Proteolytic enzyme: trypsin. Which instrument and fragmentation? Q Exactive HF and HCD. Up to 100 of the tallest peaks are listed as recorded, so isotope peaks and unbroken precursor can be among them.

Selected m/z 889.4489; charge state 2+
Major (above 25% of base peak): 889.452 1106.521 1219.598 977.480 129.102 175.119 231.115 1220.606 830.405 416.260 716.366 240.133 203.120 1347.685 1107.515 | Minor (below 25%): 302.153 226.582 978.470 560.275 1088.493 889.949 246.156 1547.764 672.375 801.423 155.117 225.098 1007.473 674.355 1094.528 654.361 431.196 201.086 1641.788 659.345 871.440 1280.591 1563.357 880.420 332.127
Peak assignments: 175.119 [y1]; 416.260 [y3]; 659.345 [y5]; 716.366 [y6]; 830.405 [y7]; 977.480 [y8]; 1106.521 [y9]; 1219.598 [y10]; 1347.685 [y11]; 674.355 [y11²⁺]; 1547.764 [y13]; 231.115 [b2]; 302.153 [b3]; 431.196 [b4]; 672.375 [b6]; 801.423 [b7]; 560.275 [b10²⁺]; 1088.493 [y9-H2O]; 654.361 [b6-H2O]; 203.120 [a2]; 889.452 [prec²⁺]; 201.086 [int(AE)]; 332.127 [int(MAE)]; 889.949 [prec²⁺ isotope]; 1220.606 [y10 isotope]
Hits:
  VMAEKLEFNGQDLQR (prob. 0.99)
Modified residues: none
Formula: C76H124N22O25S
Mass error: +0.2 ppm
Bonds covered: 11 of 14
Neutral mass: 1776.883 Da